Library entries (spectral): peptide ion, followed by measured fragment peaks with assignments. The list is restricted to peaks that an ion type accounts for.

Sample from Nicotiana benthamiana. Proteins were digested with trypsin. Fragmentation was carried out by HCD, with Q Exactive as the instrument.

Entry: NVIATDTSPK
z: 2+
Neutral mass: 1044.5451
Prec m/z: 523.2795
mass/charge         I %         ion
    186.124       100.0          a2
    832.440        82.3          y8
    719.356        49.7          y7
    214.118        39.2          b2
    244.165        25.5          y2
    648.319        18.3          y6
    432.245        14.4          y4
    331.197         9.2          y3
    327.202         8.5          b3
    547.273         5.6          y5
    814.430         5.4      y8-H2O
    226.155         5.1      y2-H2O
    701.350         4.1      y7-H2O
    185.128         2.7 internal-IA
    157.134         2.5 internal-IA-CO
Certainty: firm, 99%

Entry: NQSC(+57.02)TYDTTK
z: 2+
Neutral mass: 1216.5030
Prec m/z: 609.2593
mass/charge         I %         ion
    975.408       100.0          y8
    226.082        36.1      b2-NH3
    243.109        35.1          b2
    888.376        33.4          y7
    728.347        29.7          y6
    627.298        25.1          y5
    349.208        24.8          y3
    464.235        23.5          y4
    248.160        12.4          y2
    543.233         9.0  y9-H2O(2+)
    957.396         8.5      y8-H2O
   1086.438         6.8      y9-NH3
    330.141         5.9          b3
    446.226         4.7      y4-H2O
    248.068         4.5 internal-SC(+57.02)
    871.356         4.4      y7-NH3
    313.114         4.1      b3-NH3
    312.131         3.9      b3-H2O
    349.118         3.6 internal-SC(+57.02)T
    870.368         3.0      y7-H2O
Certainty: firm, 99%

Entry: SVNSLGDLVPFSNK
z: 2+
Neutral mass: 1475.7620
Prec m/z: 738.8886
mass/charge         I %         ion
    592.308       100.0          y5
    976.507        40.6          y9
    159.112        20.2          a2
    187.107        13.2          b2
    370.171        12.3      b4-H2O
    348.187        10.9          y3
    691.377        10.5          y6
   1089.590         9.0         y10
    202.082         8.9 internal-NS
   1176.624         8.6         y11
    575.283         8.4      y5-NH3
    301.150         8.2          b3
    388.181         7.7          b4
    919.487         7.5          y8
    804.461         7.3          y7
   1290.669         6.8         y12
    484.240         6.2      b5-NH3
    261.155         5.3          y2
    574.296         5.3      y5-H2O
    483.256         5.0      b5-H2O
    286.139         4.8 internal-LGD
    297.155         4.5 internal-NSL-H2O
    184.071         4.2 internal-NS-H2O
    495.256         4.0          y4
    315.166         3.7 internal-NSL
    446.200         3.2 internal-PFSN
Certainty: firm, 99%

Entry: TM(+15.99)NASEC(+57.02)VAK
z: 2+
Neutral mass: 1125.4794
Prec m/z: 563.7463
mass/charge         I %         ion
    878.405       100.0          y8
    218.150        56.8          y2
    693.320        42.2          y6
    764.360        39.7          y7
    249.090        30.5          b2
    185.091        17.1    b2-CH4SO
    477.247        14.7          y4
Certainty: firm, 99%

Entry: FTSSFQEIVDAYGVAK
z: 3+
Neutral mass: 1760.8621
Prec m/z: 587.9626
mass/charge         I %         ion
    723.366       100.0          y7
    822.434        84.7          y8
    608.339        37.2          y6
    537.301        32.2          y5
    185.165        26.9 internal-IV-CO
    405.177        22.7      b4-H2O
    827.361        22.4          b7
    218.149        21.7          y2
    407.154        20.3 internal-DAYG
    374.239        19.9          y4
    249.123        17.8          b2
    221.128        16.7          a2
    809.349        16.1      b7-H2O
    276.132        15.4 internal-FQ
    318.146        14.9      b3-H2O
    235.108        13.8 internal-SF
    201.123        13.4      y2-NH3
    213.159        13.1 internal-IV
    258.108        12.9 internal-QE
    171.113        12.2 internal-VA
    680.300        10.7      b6-H2O
Certainty: firm, 99%